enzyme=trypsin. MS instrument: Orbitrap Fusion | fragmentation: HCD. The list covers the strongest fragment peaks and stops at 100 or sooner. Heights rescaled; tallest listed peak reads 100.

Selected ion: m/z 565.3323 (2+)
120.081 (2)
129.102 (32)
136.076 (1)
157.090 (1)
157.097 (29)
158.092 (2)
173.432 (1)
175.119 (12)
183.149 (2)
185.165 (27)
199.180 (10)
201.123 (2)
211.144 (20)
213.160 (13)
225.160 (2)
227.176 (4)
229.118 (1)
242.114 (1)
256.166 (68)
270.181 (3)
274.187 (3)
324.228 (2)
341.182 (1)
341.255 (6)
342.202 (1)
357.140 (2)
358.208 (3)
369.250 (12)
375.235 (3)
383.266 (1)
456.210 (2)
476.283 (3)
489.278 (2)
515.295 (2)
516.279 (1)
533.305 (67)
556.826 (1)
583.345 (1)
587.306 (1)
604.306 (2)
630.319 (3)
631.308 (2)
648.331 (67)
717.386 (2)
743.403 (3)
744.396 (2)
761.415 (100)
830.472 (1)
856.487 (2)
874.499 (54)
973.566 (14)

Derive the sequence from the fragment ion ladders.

The precursor's neutral mass is 1128.650 Da, given m/z 565.3323 and charge 2+.

y series (read from the C-terminus; start 19.018, water plus a proton):
y1 175.119: +156.101 = R
y2 274.187: +99.068 = V
y3 375.235: +101.048 = T
y4 476.283: +101.048 = T
y5 533.305: +57.022 = G
y6 648.331: +115.026 = D
y7 761.415: +113.084 = L/I
y8 874.499: +113.084 = L/I
y9 973.566: +99.067 = V
Interval from the last y ion to the full peptide (MH+): 156.09 = a gap that fits R, or G + V (order open)

b ladder as read from the N-terminus, with a proton (1.007) as the base:
b(n) 157.097: +156.090 = a gap that fits R, or G + V (order open)
b(n) 256.166: +99.069 = V
b(n) 369.250: +113.084 = L/I

What the steps support is [156.090]VLLDGTTVR; they leave the rest open. Leu and Ile weigh the same, so both are written L.

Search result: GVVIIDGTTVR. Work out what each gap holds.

GV accounts for the 156.090 gap (calc. 156.090).
Peptide mass: 1128.650 Da (calculated).

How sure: 0.99
Marked peaks:
129.10  a2
157.10  b2
158.09  y1-NH3
175.12  y1
185.17  internal-VI-CO
199.18  internal-II-CO
201.12  internal-TV
213.16  internal-VI
227.18  internal-II
229.12  internal-ID
256.17  b3
274.19  y2
341.26  a4
342.20  internal-IID
358.21  y3-NH3
369.25  b4
375.24  y3
476.28  y4
515.30  y5-H2O
516.28  y5-NH3
533.31  y5
630.32  y6-H2O
631.31  y6-NH3
648.33  y6
743.40  y7-H2O
744.40  y7-NH3
761.42  y7
874.50  y8
973.57  y9